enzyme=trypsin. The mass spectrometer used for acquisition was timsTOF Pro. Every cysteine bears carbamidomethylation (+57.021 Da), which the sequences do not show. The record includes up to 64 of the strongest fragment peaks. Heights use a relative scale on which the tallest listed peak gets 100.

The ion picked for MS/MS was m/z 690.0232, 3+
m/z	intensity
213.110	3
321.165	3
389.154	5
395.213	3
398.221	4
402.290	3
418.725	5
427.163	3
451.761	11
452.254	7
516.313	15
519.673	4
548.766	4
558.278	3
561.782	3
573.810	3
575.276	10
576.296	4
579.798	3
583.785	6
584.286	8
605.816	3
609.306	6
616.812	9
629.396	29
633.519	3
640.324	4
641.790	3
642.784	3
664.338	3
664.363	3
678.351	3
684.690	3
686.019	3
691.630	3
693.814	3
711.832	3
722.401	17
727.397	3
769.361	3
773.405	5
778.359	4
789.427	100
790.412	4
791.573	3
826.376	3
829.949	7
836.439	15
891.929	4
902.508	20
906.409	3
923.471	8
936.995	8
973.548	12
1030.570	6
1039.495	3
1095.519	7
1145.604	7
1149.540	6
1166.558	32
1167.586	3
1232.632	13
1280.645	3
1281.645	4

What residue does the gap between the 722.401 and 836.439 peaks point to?
Gap of 114.038 observed, consistent with residue mass 114.043 for asparagine (N).

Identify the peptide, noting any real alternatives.
IFHPNINSN(deam)GAICLDILR
Estimated confidence: 0.99

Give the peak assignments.
y6++ 395.213, b3+ 398.221, b7++ 418.725, y7++ 451.761, y4+ 516.313, b11-NH3++ 575.276, b11++ 583.785, b11++ iso1 584.286, b5+ 609.306, y11++ 616.812, y5+ 629.396, b12++ 640.324, b13-NH3++ 711.832, b6+ 722.401, y6+ 789.427, b7+ 836.439, y7+ 902.508, b8+ 923.471, y8+ 973.548, y9+ 1030.570, b10+ 1095.519, y10+ 1145.604, b11-NH3+ 1149.540, b11+ 1166.558, y11+ 1232.632

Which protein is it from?
E2 ubiquitin-conjugating enzyme (EDS130_LOCUS33507, A0A815HP96, Adineta ricciae), residues 88 to 105; it is shared, with other genes numbering 8.

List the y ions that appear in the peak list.
y4, y5, y6, y7, y8, y9, y10 and y11.